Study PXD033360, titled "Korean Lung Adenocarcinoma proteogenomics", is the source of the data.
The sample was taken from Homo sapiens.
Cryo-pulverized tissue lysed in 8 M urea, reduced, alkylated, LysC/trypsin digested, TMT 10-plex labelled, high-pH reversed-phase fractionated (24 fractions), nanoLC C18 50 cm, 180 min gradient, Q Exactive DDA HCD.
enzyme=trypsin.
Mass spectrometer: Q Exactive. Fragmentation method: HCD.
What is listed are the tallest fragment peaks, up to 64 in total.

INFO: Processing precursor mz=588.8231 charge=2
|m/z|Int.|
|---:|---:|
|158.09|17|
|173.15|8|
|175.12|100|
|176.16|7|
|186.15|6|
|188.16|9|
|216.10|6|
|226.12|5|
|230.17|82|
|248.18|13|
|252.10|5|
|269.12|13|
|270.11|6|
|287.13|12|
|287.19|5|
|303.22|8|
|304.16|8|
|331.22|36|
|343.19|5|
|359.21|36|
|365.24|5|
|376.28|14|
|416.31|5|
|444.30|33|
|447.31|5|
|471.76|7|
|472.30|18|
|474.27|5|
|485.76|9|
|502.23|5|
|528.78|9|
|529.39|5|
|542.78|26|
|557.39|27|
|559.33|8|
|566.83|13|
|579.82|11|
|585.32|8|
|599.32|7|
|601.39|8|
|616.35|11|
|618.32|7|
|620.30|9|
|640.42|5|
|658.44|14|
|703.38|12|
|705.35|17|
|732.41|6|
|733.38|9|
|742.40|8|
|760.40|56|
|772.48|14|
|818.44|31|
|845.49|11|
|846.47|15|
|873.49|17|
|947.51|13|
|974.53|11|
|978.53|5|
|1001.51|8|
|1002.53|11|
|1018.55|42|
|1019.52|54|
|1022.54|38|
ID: (tmt)-ELSGSGLER
P(correct): 99%
Calculated mass: 1175.6349 Da
Error: -2.8 ppm
Explained intensity: 53%
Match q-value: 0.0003
From protein: Conserved oligomeric Golgi complex subunit 8 (COG8, Q96MW5)
Position in protein: 52-60
Protein's organism: Homo sapiens
Order taken from the database: none
Peak annotations:
175.12  y1
304.16  y2
474.27  y4
618.32  y6
705.35  y7
818.44  y8
359.21  b1
472.30  b2
559.33  b3
616.35  b4
703.38  b5
760.40  b6
873.49  b7
1002.53  b8
158.09  y1-NH3
287.13  y2-NH3
742.40  b6-H2O
331.22  a1
444.30  a2
732.41  a6
845.49  a7
579.82  precursor-H2O 2+
230.17  whole tag